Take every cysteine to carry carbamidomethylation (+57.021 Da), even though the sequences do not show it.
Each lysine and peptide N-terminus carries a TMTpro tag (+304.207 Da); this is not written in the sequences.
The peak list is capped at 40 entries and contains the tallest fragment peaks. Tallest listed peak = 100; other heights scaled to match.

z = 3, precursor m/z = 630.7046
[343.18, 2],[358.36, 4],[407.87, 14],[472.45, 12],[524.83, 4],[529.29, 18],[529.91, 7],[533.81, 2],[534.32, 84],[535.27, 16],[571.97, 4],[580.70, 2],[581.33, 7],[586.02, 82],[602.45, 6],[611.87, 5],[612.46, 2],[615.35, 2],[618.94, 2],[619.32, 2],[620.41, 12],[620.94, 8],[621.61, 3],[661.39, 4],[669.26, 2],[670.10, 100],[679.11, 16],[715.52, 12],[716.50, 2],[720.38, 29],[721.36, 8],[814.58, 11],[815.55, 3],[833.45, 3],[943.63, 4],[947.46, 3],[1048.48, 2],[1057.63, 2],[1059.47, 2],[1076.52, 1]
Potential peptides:
1. ALILVENLSVPFDR	almost certain
Formula: C81[13C]7H145N19[15N]2O24
Theoretical neutral mass: 1889.0947 Da
Precursor error: -1.4 ppm
Intensity explained: 88%
Bond coverage: 7 of 13
Organism: Streptomyces formicae
Precursor neutral mass: 1889.092 Da
Residues whose order the peaks leave open: A1-I3, S9-V10, P11-R14
Ions assigned:
670.10 b10-H2O^2
534.32 y4
586.02 b8^2
720.38 y6
529.29 b7^2
679.11 b10^2
535.27 y4 iso1
407.87 b5^2
472.45 b6^2
620.41 b9-H2O^2
715.52 b4
814.58 b5
721.36 y6 iso1
602.45 b3
943.63 b6
947.46 y8
815.55 b5 iso1
833.45 y7
615.35 y5-H2O
716.50 b4 iso1
1057.63 b7
1076.52 y9

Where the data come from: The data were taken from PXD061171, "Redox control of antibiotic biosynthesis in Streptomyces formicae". The sample was taken from Streptomyces formicae. Conditions of this sample: material: whole-cell biomass; medium: SFM agar; time: 5 days growth. The protein sample was treated with trypsin for digestion. Mass spectrometer: Orbitrap Eclipse. Fragmentation method: CID. Fragment tolerance: 0.5 m/z.